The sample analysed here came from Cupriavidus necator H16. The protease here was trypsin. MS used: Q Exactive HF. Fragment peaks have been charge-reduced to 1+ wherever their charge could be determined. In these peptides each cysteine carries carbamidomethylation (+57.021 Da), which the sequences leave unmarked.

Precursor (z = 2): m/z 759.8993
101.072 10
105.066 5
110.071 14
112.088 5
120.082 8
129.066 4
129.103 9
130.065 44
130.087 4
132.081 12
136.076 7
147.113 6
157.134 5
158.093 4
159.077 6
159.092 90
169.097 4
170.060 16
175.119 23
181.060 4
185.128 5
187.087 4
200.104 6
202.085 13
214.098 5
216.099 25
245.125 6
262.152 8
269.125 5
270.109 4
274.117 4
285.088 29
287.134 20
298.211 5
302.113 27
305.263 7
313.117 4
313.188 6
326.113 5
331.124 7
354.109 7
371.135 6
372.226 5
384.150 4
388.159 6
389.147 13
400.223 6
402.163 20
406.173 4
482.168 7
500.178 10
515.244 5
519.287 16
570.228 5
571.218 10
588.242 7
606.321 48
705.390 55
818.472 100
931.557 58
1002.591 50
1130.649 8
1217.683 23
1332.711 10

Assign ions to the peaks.
818.472 = y8, 159.092 = imm. W, 931.557 = y9, 705.390 = y7, 1002.591 = y10, 606.321 = y6, 302.113 = b2, 216.099 = SQ internal, 175.119 = y1, 1217.683 = y12, 287.134 = SQA internal, 402.163 = DSQA internal, 519.287 = y5, 389.147 = b3, 101.072 = imm. Q, 571.218 = b5-NH3, 500.178 = b4-NH3, 1332.711 = y13, 262.152 = y2, 1130.649 = y11, 588.242 = b5, 331.124 = DSQ internal, 159.077 = GT internal, 245.125 = y2-NH3, 200.104 = QA internal, 371.135 = b3-H2O, 313.188 = QAI internal, 269.125 = SQA-H2O internal, 570.228 = b5-H2O, 185.128 = AI internal, 157.134 = AI-CO internal, 112.088 = imm. R-NH3, 298.211 = AIL internal, 158.093 = y1-NH3, 274.117 = a2

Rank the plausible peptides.
WDSQAILVSGTVSR - secure

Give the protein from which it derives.
Hypothetical lipoprotein (H16_B2304, Q0JYT8), residues 73 to 86.

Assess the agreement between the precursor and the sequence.
The deviation from the calculated m/z of 759.8992 is +0.2 ppm.

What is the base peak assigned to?
m/z 818.472 corresponds to y8, i.e. the last 8 residues (LVSGTVSR), charge 1+.